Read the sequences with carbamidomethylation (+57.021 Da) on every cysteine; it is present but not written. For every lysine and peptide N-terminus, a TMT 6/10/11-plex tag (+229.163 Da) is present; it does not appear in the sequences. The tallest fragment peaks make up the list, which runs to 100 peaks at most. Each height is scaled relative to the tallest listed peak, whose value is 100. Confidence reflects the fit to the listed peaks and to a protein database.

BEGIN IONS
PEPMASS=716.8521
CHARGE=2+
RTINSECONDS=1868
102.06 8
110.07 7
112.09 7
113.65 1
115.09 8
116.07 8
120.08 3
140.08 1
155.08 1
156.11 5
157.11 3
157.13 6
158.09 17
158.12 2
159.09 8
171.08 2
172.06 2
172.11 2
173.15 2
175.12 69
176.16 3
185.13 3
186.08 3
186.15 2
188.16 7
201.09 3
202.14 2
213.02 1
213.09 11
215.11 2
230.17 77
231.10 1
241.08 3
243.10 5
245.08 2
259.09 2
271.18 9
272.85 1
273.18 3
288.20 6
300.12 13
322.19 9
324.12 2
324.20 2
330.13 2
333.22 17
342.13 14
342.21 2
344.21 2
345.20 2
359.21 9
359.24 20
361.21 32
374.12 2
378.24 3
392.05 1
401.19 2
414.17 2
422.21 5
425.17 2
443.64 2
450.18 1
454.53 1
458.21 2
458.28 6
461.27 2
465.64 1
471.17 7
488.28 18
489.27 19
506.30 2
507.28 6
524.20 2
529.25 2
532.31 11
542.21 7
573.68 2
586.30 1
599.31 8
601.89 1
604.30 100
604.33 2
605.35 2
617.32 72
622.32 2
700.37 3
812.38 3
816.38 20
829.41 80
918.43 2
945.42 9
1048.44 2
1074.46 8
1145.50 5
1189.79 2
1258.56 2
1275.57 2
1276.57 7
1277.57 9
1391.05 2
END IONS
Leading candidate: MQDPDEEALR
Reliability: 99%
Calculated mass: 1431.6867 Da | Precursor mass error: +2.1 ppm | Matched intensity: 76% | Backbone bonds with an ion: 8 of 9 | Protein: LIM domain-binding protein 3 (Ldb3, Q9JKS4) | Neutral mass: 1431.690 Da | Order not shown by the fragments: P4-D5
Identified fragments:
* 102.06 = imm E
* 112.09 = imm R-17
* 157.11 = y1-18
* 157.13 = internal AL-28
* 158.09 = y1-17
* 175.12 = y1
* 185.13 = internal AL
* 201.09 = internal EA
* 213.09 = internal DP
* 230.17 = intact tag
* 231.10 = internal EE-28
* 241.08 = internal EE-18
* 245.08 = internal DE
* 259.09 = internal EE
* 271.18 = y2-17
* 288.20 = y2
* 324.12 = internal PDE-18
* 330.13 = internal EEA
* 333.22 = a1
* 342.13 = internal PDE
* 342.21 = y3-17
* 359.24 = y3
* 361.21 = b1
* 374.12 = internal DEE
* 461.27 = a2
* 471.17 = internal PDEE
* 488.28 = y4
* 489.27 = b2
* 542.21 = internal PDEEA
* 599.31 = y5-18
* 604.30 = b3
* 617.32 = y5
* 812.38 = y7-17
* 816.38 = b5
* 829.41 = y7
* 945.42 = b6
* 1074.46 = b7
* 1145.50 = b8

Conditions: This one is from Mus musculus. Sample details: strain: C57BL/6 background; material: tibialis anterior muscle; health: mixed: healthy and Duchenne muscular dystrophy models; time: 80 weeks of age; multiplexed genotypes: wild type, mdx, mdx52 (3 mice each); fraction: IEF fraction 08. The proteins were cleaved with trypsin. Recorded with HCD fragmentation (instrument: Q Exactive).